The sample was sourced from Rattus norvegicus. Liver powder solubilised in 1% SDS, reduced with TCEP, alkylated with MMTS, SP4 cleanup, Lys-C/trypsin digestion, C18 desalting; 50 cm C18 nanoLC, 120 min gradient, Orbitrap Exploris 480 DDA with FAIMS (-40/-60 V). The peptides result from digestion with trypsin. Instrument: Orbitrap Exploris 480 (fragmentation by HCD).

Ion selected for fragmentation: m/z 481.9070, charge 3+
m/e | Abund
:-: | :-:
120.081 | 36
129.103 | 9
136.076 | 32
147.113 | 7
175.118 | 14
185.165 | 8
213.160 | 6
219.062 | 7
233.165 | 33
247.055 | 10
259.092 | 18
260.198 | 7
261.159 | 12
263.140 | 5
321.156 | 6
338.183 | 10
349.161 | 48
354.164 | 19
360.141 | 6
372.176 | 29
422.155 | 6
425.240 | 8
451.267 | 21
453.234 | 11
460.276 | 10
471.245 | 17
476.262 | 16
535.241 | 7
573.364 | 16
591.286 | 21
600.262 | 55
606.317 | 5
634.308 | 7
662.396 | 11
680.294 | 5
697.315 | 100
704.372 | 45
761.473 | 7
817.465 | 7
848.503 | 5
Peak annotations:
y1 +R 175.118
y2 +Y 338.183
y3 +I 451.267
y4 +C(+45.99) 600.262
y5 +P 697.315
y5(2+) 349.161
b2 +EE 259.092
b3 +I 372.176
b4 +V 471.245
b5 +Y 634.308
y2-NH3 321.156
y5-NH3 680.294
b3-H2O 354.164
b4-H2O 453.234
a5 606.317
internal IV-CO 185.165
internal IV 213.160
internal PC(+45.99)-CO 219.062
internal PC(+45.99) 247.055
internal VY 263.140
internal LPC(+45.99) 360.141
Y immonium 136.076
Best candidate: EEIVYLPC(+45.99)IYR
Posterior probability: 0.99
Mods: methylthio (MMTS) blocking on C8
Molecular formula: C66H102N14O18S2
Calculated monoisotopic mass: 1442.6938 Da
Intensity explained: 63%
Source protein: Methanethiol oxidase (Selenbp1, Q8VIF7)
Taxon: Rattus norvegicus
Residues the ladder does not order: none